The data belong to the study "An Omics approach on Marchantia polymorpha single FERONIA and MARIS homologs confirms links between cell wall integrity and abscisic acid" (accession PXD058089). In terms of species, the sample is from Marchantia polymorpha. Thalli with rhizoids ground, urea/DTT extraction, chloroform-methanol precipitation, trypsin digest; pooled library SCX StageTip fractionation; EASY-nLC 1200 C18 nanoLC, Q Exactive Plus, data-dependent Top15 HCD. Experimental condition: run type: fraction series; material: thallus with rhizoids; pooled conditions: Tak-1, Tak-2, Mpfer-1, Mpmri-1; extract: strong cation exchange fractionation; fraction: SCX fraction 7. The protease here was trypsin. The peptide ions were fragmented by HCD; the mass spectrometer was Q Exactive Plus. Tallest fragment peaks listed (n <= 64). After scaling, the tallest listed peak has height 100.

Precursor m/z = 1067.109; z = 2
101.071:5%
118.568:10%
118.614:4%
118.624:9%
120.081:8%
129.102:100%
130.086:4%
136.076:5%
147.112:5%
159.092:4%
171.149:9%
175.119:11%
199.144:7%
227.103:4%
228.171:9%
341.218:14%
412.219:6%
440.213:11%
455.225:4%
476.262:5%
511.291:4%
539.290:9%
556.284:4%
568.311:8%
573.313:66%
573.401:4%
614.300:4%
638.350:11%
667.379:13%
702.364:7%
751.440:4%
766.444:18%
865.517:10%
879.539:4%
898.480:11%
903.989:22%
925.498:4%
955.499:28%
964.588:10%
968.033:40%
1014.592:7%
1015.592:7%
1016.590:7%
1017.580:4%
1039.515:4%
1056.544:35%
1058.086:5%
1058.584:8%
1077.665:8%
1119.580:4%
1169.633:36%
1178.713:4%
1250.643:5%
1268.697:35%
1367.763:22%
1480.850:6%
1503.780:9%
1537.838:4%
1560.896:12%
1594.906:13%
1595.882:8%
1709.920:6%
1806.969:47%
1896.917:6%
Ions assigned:
- y1, 175.119
- y4, 476.262
- y5, 573.313
- y6, 702.364
- y8, 898.480
- y9, 955.499
- y10, 1056.544
- y11, 1169.633
- y12, 1268.697
- y13, 1367.763
- y14, 1480.850
- y16, 1594.906
- y17, 1709.920
- y18, 1806.969
- y18(2+), 903.989
- y19(2+), 968.033
- y20(2+), 1017.580
- b2, 199.144
- b8, 766.444
- b9, 865.517
- b10, 964.588
- b11, 1077.665
- b12, 1178.713
- b16, 1560.896
- y5-NH3, 556.284
- y10-NH3, 1039.515
- a2, 171.149
- p-NH3(2+), 1058.584
- int. EP, 227.103
- int. VK, 228.171
- int. PDGGL, 440.213
- imm. F, 120.081
Candidate peptides:
  VVKPDGGLVVITGPVEPPGFR (confidence 99%)
Molecular formula: C99H161N25O27 | Theoretical neutral mass: 2132.1994 Da | Backbone bonds with an ion: 16 of 20 | Source protein: Enoyl reductase (ER) domain-containing protein (AXG93_4620s1650, A0A176VX20) | Position in protein: 322-342 | Measured neutral mass: 2132.203 Da | Order taken from the database: P14-V15, P18-F20